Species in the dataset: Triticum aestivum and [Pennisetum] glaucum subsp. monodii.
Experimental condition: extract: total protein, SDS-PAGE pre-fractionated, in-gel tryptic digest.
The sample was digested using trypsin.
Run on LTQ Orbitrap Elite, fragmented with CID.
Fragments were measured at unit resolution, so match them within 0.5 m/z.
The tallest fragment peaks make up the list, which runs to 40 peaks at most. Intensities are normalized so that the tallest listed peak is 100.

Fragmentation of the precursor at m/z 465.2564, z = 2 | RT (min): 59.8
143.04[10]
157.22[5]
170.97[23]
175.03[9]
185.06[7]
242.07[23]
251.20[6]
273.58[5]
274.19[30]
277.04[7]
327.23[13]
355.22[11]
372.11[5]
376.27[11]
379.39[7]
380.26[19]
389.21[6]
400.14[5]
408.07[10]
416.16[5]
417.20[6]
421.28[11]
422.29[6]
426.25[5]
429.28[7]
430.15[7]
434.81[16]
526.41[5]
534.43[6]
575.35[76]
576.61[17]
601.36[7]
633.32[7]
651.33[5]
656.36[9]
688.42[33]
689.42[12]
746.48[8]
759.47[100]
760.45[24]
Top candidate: AVAIDADVR
Chance of being right: 50%
Next best: AVALDADVR - 50%
I/L variants: identical fragment masses.
Fragment ions (first sequence): 143.04 (a2+), 157.22 (y1-H2O+), 170.97 (b2+), 175.03 (y1+), 242.07 (b3+), 274.19 (y2+), 327.23 (a4+), 355.22 (b4+), 372.11 (y3-NH3+), 380.26 (y7++), 389.21 (y3+), 575.35 (y5+), 656.36 (b7+), 688.42 (y6+), 689.42 (y6+ isotope), 759.47 (y7+), 760.45 (y7+ isotope)